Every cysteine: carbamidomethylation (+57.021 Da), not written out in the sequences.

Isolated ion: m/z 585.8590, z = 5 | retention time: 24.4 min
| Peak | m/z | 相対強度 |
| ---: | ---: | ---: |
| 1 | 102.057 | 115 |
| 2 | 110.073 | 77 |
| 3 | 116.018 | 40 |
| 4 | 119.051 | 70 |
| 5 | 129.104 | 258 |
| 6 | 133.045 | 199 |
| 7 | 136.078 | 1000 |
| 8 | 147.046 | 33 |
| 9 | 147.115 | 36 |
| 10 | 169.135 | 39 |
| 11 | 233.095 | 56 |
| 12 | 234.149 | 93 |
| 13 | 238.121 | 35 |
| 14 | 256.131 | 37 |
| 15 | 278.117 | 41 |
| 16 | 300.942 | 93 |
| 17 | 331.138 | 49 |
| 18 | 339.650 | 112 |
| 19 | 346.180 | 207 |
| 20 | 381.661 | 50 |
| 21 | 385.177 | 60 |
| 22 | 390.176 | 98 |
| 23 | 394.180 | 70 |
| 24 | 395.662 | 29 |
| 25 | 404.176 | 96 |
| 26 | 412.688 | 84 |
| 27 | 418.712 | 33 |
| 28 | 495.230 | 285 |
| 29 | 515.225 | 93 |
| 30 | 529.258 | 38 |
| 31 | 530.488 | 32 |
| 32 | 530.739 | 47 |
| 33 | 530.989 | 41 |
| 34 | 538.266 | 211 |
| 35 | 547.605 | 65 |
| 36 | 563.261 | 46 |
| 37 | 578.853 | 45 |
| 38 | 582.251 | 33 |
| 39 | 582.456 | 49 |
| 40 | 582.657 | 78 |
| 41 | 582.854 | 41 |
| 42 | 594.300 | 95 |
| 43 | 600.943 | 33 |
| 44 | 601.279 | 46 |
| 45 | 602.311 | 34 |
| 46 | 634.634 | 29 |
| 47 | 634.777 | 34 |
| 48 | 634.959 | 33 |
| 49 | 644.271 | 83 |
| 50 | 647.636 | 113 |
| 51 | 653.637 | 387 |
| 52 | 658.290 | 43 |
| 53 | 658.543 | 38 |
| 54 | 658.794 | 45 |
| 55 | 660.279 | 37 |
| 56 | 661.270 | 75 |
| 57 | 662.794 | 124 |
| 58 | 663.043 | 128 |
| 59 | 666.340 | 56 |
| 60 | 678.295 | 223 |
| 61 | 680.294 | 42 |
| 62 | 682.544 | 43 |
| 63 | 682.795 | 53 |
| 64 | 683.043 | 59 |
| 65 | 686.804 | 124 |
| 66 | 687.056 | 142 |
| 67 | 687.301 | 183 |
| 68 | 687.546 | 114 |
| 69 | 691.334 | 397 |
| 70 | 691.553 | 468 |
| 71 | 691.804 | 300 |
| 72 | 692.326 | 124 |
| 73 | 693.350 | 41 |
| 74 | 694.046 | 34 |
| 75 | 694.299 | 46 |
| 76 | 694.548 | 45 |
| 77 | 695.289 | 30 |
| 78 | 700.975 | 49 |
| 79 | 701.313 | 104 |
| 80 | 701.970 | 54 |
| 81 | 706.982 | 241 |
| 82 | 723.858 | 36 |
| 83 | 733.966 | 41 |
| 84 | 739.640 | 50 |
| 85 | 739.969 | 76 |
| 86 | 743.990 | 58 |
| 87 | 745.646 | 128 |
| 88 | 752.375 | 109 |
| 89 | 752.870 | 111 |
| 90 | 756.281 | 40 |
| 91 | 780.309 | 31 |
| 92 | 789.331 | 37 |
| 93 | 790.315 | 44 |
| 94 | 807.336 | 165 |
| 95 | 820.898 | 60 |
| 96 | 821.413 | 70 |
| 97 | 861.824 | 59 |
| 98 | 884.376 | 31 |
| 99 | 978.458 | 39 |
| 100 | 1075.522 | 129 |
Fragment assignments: 102.057 E immonium, 110.073 H immonium, 129.104 y1-H2O, 133.045 C(cam) immonium, 136.078 Y immonium, 147.115 y1, 234.149 y2, 238.121 int PGT-H2O, 256.131 int PGT, 278.117 b2, 331.138 b5-NH3(2+), 339.650 b5(2+), 346.180 y6(2+), 385.177 int PGTE, 394.180 y3, 395.662 b6-NH3(2+), 404.176 b6(2+), 495.230 y4, 515.225 int NRED, 529.258 y10-H2O(2+), 538.266 y10(2+), 547.605 y16(3+), 563.261 b4, 582.251 p-H2O(5+), 582.456 p-NH3(5+), 582.657 p-NH3(5+) 13C, 582.854 p-NH3(5+) 13C2, 594.300 y5, 600.943 y17(3+), 601.279 y17(3+) 13C, 602.311 y11(2+), 634.634 y18(3+), 653.637 y19(3+), 660.279 b5-H2O, 661.270 b5-NH3, 666.340 y13(2+), 678.295 b5, 706.982 y20(3+), 723.858 y14(2+), 745.646 b20(3+), 752.375 y15(2+), 752.870 y15(2+) 13C, 789.331 b6-H2O, 790.315 b6-NH3, 807.336 b6, 820.898 y16(2+), 861.824 b15(2+), 978.458 y9, 1075.522 y10
Hits: {"YNREDECGTCHGN[Deamidated]GAKPGTEPVTCSK": "98%"}
Modifications: deamidation on N13
Precursor error: +15.8 ppm
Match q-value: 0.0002
Protein's organism: Carnobacterium divergens
Measured neutral mass: 2924.259 Da
Order not shown by the fragments: Y1-N2, R3-E4, G14-A15, G18-E20

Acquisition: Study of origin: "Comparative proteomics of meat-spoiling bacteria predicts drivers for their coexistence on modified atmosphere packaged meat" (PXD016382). Sample details: material: bacterial cells; medium: meat simulation medium; time: exponential growth phase. Peptides were generated by digestion with trypsin. The instrument in this experiment was Q Exactive HF-X; ions were fragmented by HCD.